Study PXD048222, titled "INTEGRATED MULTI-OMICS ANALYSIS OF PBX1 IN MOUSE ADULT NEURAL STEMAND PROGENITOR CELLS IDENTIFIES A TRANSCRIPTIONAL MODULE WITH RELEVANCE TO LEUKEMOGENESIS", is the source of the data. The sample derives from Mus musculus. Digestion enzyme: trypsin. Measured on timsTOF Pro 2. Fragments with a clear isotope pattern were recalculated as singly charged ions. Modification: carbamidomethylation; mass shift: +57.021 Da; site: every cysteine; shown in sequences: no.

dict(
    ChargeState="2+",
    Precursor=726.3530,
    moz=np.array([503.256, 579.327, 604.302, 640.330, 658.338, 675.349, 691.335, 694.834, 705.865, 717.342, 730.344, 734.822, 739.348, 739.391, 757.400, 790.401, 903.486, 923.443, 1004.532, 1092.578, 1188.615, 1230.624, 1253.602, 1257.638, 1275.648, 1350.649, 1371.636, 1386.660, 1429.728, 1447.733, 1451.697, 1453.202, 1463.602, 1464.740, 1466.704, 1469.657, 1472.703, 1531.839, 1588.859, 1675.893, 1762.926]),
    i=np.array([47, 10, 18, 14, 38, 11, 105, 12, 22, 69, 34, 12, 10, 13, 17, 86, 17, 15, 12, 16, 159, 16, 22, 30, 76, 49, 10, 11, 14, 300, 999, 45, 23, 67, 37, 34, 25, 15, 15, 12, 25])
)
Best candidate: TPTTQETDGFQVK
Estimated confidence: 90%
Lower-ranked matches: none
Mods: none
Error: -1.7 ppm
Share of listed intensity explained: 45%
Protein's organism: Mus musculus
Observed mass: 1450.691 Da
What each peak is:
675.349,y6-H2O
717.342,precursor-H2O^2
923.443,y8
1253.602,y11
1350.649,y12
1451.697,precursor